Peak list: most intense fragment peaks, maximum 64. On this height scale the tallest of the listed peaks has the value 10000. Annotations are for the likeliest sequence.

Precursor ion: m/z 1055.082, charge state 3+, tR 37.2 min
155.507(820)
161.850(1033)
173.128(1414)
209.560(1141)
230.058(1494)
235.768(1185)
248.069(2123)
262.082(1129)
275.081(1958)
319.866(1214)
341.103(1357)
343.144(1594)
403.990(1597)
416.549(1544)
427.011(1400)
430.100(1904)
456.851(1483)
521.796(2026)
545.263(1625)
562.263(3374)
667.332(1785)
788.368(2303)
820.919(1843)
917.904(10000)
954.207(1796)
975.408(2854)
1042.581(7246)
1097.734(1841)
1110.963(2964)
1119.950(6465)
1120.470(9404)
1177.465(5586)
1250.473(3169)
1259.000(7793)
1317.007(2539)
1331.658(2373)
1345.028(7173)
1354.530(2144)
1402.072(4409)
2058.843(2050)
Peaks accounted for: 562.263 -> y5; 1042.581 -> y9; 521.796 -> y9^2; 1331.658 -> y11; 788.368 -> y13^2; 917.904 -> y16^2; 975.408 -> y17^2; 1119.950 -> y19^2; 1177.465 -> y20^2; 1259.000 -> y21^2; 1345.028 -> y23^2; 1402.072 -> y24^2; 1110.963 -> y19-18^2; 1250.473 -> y21-17^2; 343.144 -> b3-18; 173.128 -> a2; 230.058 -> int. SC[Carbamidomethyl]-18; 248.069 -> int. SC[Carbamidomethyl]; 275.081 -> int. C[Carbamidomethyl]N
Suggested sequence: LSC[Carbamidomethyl]NGDYDC[Carbamidomethyl]EDGSDEDC[Carbamidomethyl]EPVRKPC[Carbamidomethyl]GTK
Match confidence: 90%
Other contenders: none found
Monoisotopic mass: 3162.2271 Da
Intensity explained: 65%
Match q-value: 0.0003
Protein: Complement component C9 (c9, A0A1S3LT49)
Location: 124-150
Organism: Salmo salar
Order not shown by the fragments: L1-C3, G5-D6, C9-E10, G12-D14, E15-D16, C17-E18, P19-K22, P23-K27

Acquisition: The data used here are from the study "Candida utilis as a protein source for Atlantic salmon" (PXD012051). Species sampled: Salmo salar. Sample details: material: blood plasma. Digest: trypsin. The experiment used Q Exactive as its mass spectrometer.